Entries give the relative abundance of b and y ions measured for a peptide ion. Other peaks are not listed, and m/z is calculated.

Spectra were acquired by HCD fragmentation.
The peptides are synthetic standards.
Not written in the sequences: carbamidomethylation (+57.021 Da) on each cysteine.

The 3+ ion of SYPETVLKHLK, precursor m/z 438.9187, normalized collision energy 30
1) {147.113, 15} y1
2) {251.103, 15} b2
3) {260.197, 9} y2
4) {369.255, 1} y6++
5) {397.256, 19} y3
6) {419.779, 7} y7++
7) {484.300, 8} y8++
8) {525.351, 10} y4
9) {532.827, 100} y9++
10) {614.358, 1} y10++
11) {638.435, 16} y5
12) {737.503, 10} y6
13) {838.551, 37} y7
14) {967.594, 17} y8

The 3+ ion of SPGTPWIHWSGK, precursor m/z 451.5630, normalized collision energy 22
1) {147.113, 2} y1
2) {185.092, 28} b2
3) {204.134, 1} y2
4) {242.114, 5} b3
5) {291.166, 3} y3
6) {307.656, 9} y5++
7) {343.161, 11} b4
8) {364.198, 1} y6++
9) {438.722, 4} b8++
10) {440.214, 2} b5
11) {457.238, 2} y7++
12) {477.246, 11} y4
13) {505.764, 100} y8++
14) {556.288, 15} y9++
15) {584.799, 81} y10++
16) {603.788, 2} b11++
17) {614.305, 13} y5
18) {626.293, 4} b6
19) {633.325, 14} y11++
20) {727.389, 4} y6
21) {739.377, 2} b7
22) {913.468, 4} y7
23) {1010.521, 6} y8

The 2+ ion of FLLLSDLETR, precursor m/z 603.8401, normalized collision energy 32
1) {175.119, 18} y1
2) {261.160, 100} b2
3) {276.167, 19} y2
4) {374.244, 26} b3
5) {405.209, 9} y3
6) {518.293, 23} y4
7) {633.320, 17} y5
8) {720.352, 87} y6
9) {833.436, 87} y7
10) {946.520, 81} y8

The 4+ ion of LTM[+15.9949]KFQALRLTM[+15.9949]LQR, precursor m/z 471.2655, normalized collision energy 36
1) {175.119, 46} y1
2) {215.139, 15} b2
3) {303.178, 8} y2
4) {416.262, 12} y3
5) {507.629, 12} y12+++
6) {523.811, 11} y8++
7) {556.641, 9} y13+++
8) {559.329, 34} y9++
9) {623.358, 49} y10++
10) {660.379, 4} b11++
11) {696.893, 100} y11++
12) {760.940, 60} y12++
13) {777.429, 7} y6

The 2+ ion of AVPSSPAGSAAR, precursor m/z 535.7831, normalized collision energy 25
1) {171.113, 2} b2
2) {175.119, 1} y1
3) {246.156, 1} y2
4) {268.166, 1} b3
5) {315.172, 1} y7++
6) {317.193, 1} y3
7) {355.198, 1} b4
8) {358.688, 1} y8++
9) {442.230, 1} b5
10) {450.730, 100} y10++
11) {461.247, 1} y5
12) {500.265, 1} y11++
13) {532.284, 1} y6
14) {629.337, 7} y7
15) {716.369, 3} y8
16) {803.401, 2} y9
17) {900.453, 8} y10

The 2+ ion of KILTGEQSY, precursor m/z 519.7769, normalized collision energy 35
1) {182.081, 100} y1
2) {242.186, 7} b2
3) {269.113, 55} y2
4) {321.695, 3} b6++
5) {355.270, 22} b3
6) {385.724, 1} b7++
7) {397.172, 4} y3
8) {429.240, 3} b8++
9) {456.318, 10} b4
10) {513.340, 7} b5
11) {583.236, 1} y5
12) {642.382, 24} b6
13) {684.284, 2} y6
14) {770.441, 20} b7
15) {797.368, 1} y7
16) {857.473, 12} b8

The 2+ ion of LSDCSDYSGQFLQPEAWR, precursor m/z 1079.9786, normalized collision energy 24
1) {175.119, 6} y1
2) {201.123, 1} b2
3) {316.150, 1} b3
4) {361.198, 7} y2
5) {432.235, 9} y3
6) {476.181, 2} b4
7) {561.278, 2} y4
8) {563.213, 1} b5
9) {658.331, 100} y5
10) {678.240, 5} b6
11) {786.389, 26} y6
12) {841.303, 5} b7
13) {899.473, 12} y7
14) {922.407, 1} y15++
15) {928.335, 4} b8
16) {979.921, 1} y16++
17) {985.357, 2} b9
18) {1023.437, 1} y17++
19) {1046.542, 14} y8
20) {1113.415, 5} b10
21) {1174.600, 3} y9
22) {1231.622, 13} y10
23) {1260.484, 6} b11
24) {1318.654, 14} y11
25) {1373.568, 7} b12
26) {1481.717, 5} y12
27) {1501.626, 13} b13
28) {1596.744, 3} y13
29) {1683.776, 2} y14
30) {1727.722, 1} b15
31) {1798.759, 1} b16
32) {1984.838, 1} b17